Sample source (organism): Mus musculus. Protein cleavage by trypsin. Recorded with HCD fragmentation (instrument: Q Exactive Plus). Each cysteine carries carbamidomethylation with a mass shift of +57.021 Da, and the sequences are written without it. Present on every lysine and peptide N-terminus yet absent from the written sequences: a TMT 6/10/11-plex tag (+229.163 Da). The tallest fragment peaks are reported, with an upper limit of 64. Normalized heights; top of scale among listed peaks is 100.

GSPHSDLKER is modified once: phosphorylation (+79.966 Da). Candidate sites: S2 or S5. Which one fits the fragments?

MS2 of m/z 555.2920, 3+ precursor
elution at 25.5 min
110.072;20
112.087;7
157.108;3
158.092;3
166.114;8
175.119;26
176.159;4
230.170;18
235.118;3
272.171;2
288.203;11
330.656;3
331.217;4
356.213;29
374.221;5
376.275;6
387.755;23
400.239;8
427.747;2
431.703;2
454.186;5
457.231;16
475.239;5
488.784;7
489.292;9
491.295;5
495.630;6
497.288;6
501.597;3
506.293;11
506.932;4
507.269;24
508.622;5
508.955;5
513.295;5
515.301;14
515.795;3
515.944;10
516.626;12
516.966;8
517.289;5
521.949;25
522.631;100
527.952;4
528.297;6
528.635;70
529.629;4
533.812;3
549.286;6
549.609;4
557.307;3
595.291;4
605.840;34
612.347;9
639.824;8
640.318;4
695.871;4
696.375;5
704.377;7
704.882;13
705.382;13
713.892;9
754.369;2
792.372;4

Looking at b2 at 454.186, y6 2+ at 488.784 and y8 2+ at 605.840, the match is with S2, not with S5. Site assignment: S2 (GS[Phospho]PHSDLKER).

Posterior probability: 0.98
Explained peaks: prec-H3PO4 3+ = 522.631, y8 2+ = 605.840, b2-H3PO4 = 356.213, y1 = 175.119, y4 2+ = 387.755, immonium H = 110.072, whole tag = 230.170, y6 2+ = 488.784, immonium R-NH3 = 112.087, prec-H2O 3+ = 549.286, b2 = 454.186, y3 2+ = 331.217, prec-NH3 3+ = 549.609, y1-NH3 = 158.092, y1-H2O = 157.108